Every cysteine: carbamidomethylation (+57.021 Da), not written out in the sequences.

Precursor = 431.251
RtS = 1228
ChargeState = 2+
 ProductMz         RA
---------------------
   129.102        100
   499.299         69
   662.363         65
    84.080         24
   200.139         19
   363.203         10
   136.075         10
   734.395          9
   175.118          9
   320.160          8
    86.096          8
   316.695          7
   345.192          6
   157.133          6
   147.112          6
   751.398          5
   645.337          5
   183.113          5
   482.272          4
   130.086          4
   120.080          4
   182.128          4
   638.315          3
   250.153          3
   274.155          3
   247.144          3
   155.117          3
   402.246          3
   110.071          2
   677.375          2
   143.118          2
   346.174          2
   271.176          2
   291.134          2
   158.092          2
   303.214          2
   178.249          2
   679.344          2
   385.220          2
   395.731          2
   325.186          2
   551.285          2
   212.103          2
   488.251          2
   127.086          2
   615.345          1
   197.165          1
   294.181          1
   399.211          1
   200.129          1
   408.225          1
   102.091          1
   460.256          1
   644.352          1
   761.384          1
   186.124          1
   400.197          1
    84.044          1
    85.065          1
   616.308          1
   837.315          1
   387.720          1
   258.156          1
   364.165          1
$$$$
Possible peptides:
* AKYPNIR 0.99
Molecular formula: C39H64N12O10 | Calculated mass: 860.4868 Da | Explained intensity: 56% | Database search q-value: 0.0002 | Precursor neutral mass: 860.487 Da | Stretches of unproven order: N5-I6
Ions assigned: 175.118: y1; 402.246: y3; 499.299: y4; 250.153: y4++; 662.363: y5; 395.731: y6++; 200.139: b2; 363.203: b3; 460.256: b4; 158.092: y1-NH3; 271.176: y2-NH3; 385.220: y3-NH3; 482.272: y4-NH3; 645.337: y5-NH3; 182.128: b2-H2O; 183.113: b2-NH3; 345.192: b3-H2O; 346.174: b3-NH3; 212.103: PN internal; 325.186: PNI internal; 488.251: YPNI internal; 84.080: imm. K-NH3; 86.096: imm. L/I; 136.075: imm. Y

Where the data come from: Derived from Prevotella intermedia ATCC 25611 = DSM 20706. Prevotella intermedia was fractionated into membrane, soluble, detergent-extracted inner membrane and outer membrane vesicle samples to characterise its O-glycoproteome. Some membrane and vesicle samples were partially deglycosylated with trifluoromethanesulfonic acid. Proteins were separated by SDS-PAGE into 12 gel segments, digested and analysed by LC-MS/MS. Sample conditions: strain: ATCC 25611. Cleavage enzyme: trypsin. MS instrument: Orbitrap Fusion Lumos.